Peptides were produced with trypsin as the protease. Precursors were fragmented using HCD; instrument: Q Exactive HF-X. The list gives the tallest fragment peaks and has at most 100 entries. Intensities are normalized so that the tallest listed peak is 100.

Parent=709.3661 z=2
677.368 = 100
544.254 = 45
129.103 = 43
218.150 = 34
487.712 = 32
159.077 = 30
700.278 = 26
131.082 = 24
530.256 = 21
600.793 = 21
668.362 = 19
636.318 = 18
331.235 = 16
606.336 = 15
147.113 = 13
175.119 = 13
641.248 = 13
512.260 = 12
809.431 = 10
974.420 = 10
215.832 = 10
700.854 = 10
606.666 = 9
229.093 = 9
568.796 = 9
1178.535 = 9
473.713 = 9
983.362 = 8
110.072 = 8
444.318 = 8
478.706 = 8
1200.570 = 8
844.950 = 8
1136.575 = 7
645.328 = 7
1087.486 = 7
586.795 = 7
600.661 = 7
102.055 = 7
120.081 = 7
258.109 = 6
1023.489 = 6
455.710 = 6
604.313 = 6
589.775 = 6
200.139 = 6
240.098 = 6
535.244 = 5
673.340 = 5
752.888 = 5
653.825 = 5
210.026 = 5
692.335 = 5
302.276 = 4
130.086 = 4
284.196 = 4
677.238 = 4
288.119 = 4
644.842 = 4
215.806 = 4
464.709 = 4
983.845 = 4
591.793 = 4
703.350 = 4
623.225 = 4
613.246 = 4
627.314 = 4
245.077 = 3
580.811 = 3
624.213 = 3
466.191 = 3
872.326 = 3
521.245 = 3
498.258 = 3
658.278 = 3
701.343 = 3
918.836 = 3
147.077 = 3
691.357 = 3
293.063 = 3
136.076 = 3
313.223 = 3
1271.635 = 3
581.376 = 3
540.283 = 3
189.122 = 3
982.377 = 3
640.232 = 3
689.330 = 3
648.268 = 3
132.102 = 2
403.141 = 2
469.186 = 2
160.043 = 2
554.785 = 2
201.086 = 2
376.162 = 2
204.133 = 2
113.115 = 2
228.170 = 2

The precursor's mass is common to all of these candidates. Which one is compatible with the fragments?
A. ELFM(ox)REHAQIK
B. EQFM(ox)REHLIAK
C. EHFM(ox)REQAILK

(B)

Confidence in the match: 99%
Peaks accounted for:
  147.113 y1
  218.150 y2
  331.235 y3
  444.318 y4
  581.376 y5
  580.811 y9²⁺
  644.842 y10²⁺
  258.109 b2
  974.420 b7
  487.712 b7²⁺
  1087.486 b8
  544.254 b8²⁺
  1200.570 b9
  600.793 b9²⁺
  1271.635 b10
  636.318 b10²⁺
  129.103 y1-H2O
  130.086 y1-NH3
  200.139 y2-H2O
  313.223 y3-H2O
  240.098 b2-H2O
  478.706 b7-H2O²⁺
  535.244 b8-H2O²⁺
  591.793 b9-H2O²⁺
  627.314 b10-H2O²⁺
  102.055 a1
  677.368 precursor-CH4SO²⁺
  700.854 precursor-NH3²⁺
  110.072 H immonium
  120.081 F immonium